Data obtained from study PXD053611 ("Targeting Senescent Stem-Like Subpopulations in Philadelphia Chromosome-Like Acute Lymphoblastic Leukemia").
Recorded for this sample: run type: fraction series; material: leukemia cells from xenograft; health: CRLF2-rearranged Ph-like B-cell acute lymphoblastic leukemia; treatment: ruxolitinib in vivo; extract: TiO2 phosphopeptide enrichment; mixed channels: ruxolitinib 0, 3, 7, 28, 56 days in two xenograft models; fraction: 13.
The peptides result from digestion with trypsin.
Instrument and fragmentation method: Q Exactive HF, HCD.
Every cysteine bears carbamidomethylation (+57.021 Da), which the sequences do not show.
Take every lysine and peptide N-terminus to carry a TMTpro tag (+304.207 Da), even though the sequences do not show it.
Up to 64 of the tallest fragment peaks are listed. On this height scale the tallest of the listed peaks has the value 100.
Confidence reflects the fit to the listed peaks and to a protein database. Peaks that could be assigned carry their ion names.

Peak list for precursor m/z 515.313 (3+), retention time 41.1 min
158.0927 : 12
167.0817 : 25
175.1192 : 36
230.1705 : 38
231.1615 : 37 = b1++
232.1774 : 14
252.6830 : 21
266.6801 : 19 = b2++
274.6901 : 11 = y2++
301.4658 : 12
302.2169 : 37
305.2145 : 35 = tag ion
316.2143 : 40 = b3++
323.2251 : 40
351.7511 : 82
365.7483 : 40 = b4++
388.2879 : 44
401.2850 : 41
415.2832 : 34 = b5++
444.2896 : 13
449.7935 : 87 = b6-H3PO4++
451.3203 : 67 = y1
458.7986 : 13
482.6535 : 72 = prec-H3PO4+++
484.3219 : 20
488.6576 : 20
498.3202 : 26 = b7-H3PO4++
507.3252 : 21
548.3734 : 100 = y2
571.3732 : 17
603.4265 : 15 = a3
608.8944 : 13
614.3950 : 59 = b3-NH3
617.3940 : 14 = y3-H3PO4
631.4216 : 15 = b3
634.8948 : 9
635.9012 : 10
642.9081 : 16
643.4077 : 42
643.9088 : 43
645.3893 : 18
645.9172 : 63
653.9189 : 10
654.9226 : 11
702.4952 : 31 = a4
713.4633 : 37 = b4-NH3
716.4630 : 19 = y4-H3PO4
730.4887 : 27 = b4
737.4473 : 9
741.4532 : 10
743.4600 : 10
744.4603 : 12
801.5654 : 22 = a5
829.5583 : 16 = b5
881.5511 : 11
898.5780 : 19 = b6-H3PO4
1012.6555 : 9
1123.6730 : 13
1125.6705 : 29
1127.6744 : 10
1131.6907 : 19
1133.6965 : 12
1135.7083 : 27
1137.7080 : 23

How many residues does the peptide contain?
8 amino acid residues.

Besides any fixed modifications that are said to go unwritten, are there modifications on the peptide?
Yes. Reportable: phosphorylation on S6.

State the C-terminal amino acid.
Residue: lysine (K).

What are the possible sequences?
#1 RAVVVS[Phospho]PK, probability 0.99

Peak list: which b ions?
b1, b2, b3, b4 and b5.

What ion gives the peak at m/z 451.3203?
You are looking at y1 at m/z 451.3203, which corresponds to the last residue (K), charge 1+.